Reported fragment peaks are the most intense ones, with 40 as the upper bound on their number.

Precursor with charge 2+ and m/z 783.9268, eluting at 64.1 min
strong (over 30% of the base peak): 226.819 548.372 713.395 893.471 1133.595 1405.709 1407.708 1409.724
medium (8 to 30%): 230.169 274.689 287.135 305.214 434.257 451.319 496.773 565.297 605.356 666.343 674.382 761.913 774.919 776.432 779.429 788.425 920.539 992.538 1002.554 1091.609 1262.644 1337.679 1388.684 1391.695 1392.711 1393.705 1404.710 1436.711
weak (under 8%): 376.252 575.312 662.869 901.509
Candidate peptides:
  (+304.21)-EMTLNVVTAER: very strong
PTMs: a TMTpro tag on the N-terminus; Precursor mass error: -1.1 ppm; Matched intensity: 27%; Bonds covered: 7 of 10; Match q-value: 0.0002; Precursor neutral mass: 1565.839 Da; Order not shown by the fragments: T8-R11
Interpreted peaks: y2-NH3 287.135, cleaved tag 305.214, b1 434.257, b2 565.297, y5 575.312, b3 666.343, y6 674.382, p-H2O 2+ 774.919, b4 779.429, y7 788.425, b5 893.471, y8 901.509, b6 992.538, y9 1002.554, b7 1091.609, y10 1133.595

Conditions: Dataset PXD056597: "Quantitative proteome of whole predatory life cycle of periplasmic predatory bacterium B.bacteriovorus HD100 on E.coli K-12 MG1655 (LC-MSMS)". In terms of species, the sample is from Bdellovibrio bacteriovorus HD100. Sample details: strain: HD100 and K-12 MG1655; material: cell pellet; genotype: wild type; medium: Ca/HEPES buffer. Cleaved with trypsin. Instrument for these spectra: Orbitrap Fusion Lumos.